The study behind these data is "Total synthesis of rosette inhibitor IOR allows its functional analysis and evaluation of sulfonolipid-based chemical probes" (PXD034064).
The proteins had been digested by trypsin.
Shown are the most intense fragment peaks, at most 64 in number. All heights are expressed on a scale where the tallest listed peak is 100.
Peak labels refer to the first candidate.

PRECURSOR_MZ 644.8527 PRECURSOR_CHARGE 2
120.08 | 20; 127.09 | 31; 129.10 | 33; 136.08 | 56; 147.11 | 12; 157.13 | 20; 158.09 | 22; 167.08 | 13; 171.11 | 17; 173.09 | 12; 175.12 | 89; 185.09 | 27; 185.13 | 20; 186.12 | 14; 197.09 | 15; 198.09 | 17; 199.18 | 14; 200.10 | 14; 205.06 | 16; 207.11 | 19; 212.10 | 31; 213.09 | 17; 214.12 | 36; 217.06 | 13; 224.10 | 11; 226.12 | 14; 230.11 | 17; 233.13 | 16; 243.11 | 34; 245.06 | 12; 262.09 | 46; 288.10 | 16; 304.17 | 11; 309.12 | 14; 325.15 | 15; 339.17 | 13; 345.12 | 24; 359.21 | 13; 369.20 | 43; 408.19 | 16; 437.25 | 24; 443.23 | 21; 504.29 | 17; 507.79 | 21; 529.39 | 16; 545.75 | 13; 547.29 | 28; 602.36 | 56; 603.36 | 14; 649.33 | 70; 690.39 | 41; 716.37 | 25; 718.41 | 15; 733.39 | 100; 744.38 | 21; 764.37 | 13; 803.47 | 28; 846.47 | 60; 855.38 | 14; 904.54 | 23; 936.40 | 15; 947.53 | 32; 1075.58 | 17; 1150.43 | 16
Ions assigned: [(733.39, "y6"), (175.12, "y1"), (846.47, "y7"), (214.12, "b2"), (947.53, "y8"), (547.29, "y4"), (716.37, "y6-NH3"), (158.09, "y1-NH3"), (1075.58, "y9"), (325.15, "b3-NH3"), (197.09, "b2-NH3"), (186.12, "a2")]
Matches:
1. VNQTISVK[+43.0058]NSR (likely, 70%)
2. something else (unlikely, 30%)
Measured neutral mass: 1287.691 Da